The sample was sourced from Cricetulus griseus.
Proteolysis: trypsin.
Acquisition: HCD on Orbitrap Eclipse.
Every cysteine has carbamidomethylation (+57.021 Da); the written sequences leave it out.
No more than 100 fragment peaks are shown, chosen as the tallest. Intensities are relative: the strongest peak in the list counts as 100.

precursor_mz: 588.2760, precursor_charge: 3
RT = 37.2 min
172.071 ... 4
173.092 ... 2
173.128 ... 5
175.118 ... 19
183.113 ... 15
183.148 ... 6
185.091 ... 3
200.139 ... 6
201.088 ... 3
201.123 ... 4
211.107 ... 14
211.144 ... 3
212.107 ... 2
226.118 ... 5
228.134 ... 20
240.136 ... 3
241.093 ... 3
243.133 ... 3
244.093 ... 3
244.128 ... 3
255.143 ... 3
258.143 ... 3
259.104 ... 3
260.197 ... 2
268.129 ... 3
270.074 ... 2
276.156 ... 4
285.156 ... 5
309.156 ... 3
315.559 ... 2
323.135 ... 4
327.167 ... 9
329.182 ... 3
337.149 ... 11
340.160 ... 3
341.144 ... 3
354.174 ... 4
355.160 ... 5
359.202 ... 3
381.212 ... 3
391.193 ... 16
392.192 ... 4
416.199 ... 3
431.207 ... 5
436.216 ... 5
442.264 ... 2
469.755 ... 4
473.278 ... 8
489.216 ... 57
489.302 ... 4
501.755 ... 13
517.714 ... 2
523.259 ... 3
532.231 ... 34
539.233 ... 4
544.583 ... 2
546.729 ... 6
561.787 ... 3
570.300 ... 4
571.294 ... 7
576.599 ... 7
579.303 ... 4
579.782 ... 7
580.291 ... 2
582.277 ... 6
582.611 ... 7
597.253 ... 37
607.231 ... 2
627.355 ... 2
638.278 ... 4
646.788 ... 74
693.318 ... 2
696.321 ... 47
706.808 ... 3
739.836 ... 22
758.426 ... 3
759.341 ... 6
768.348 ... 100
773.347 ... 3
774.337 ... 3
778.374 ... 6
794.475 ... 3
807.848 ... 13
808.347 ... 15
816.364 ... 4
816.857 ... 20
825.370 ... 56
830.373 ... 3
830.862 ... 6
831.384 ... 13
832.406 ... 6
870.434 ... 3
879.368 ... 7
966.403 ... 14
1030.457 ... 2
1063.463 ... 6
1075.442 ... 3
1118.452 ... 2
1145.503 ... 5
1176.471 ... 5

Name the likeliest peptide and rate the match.
LNGSVVTDGEREDSER - confident

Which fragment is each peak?
- y14++, 768.35
- y11++, 646.79
- y8++, 489.22
- y15++, 825.37
- y12++, 696.32
- y10++, 597.25
- y13++, 739.84
- y15-NH3++, 816.86
- b2, 228.13
- y1, 175.12
- y3, 391.19
- int VT-H2O, 183.11
- b2-NH3, 211.11
- prec-H2O+++ 13C, 582.61
- y9++, 546.73
- y14-H2O++, 759.34
- prec-H2O+++, 582.28
- a2, 200.14
- int GSV-H2O, 226.12
- y10-NH3, 1176.47
- int VT-CO, 173.13
- b4-NH3, 355.16
- b3, 285.16
- int VT, 201.12
- y15-H2O++, 816.36
- int NG, 172.07
- b4-H2O, 354.17
- y11-NH3++, 638.28
- int NGS-H2O, 241.09
- b3-NH3, 268.13
- y6-H2O, 773.35
- y6-NH3, 774.34
- int GSV, 244.13
- int NGS, 259.10